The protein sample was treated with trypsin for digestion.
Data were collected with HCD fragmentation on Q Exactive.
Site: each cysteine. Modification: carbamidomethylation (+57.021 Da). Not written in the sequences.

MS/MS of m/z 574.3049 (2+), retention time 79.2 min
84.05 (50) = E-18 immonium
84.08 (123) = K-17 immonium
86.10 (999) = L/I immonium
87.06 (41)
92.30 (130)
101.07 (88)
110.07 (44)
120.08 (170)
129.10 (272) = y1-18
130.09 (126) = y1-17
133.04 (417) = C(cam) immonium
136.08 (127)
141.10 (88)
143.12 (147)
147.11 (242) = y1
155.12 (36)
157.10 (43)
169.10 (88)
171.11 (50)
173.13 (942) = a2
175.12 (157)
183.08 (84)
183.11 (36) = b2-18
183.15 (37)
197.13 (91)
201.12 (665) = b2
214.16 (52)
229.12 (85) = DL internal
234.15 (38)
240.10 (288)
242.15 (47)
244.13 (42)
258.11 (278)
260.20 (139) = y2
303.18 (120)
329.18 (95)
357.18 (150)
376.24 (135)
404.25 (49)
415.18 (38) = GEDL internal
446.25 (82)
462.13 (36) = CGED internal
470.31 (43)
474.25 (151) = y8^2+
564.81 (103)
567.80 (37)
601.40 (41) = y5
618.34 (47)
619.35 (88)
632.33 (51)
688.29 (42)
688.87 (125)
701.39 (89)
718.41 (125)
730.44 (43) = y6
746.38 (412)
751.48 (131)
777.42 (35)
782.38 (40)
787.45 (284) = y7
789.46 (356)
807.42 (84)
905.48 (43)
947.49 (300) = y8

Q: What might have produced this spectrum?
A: SLCGEDLIIK, probability 99%